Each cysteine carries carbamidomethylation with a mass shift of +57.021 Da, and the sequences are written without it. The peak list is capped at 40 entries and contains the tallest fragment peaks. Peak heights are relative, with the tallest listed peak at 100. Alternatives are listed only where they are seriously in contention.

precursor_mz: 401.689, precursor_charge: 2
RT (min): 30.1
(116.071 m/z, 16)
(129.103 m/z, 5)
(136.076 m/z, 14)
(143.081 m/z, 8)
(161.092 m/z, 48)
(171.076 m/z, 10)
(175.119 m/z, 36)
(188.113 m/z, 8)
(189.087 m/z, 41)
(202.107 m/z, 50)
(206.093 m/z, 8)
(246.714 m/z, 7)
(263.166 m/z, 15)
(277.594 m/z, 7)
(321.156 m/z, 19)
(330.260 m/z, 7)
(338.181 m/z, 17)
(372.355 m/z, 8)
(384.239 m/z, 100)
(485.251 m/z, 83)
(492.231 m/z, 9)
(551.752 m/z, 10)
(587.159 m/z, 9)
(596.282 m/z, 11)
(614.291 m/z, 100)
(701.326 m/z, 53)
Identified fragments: y1 +R at 175.12; y2 +Y at 338.18; y3 +F at 485.25; y4 +E at 614.29; y5 +S at 701.33; b2 +TS at 189.09; y2-NH3 at 321.16; y4-H2O at 596.28; b2-H2O at 171.08; a2 at 161.09; imm Y at 136.08
Proposed peptide: TSEFYR
How sure: 0.99
Chemical formula: C36H51N9O12
Matched intensity: 62%
Precursor neutral mass: 801.363 Da
Stretches of unproven order: none

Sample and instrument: Organism(s): Homo sapiens. Proteins were subjected to digestion with trypsin. Note that fragmentation was by HCD.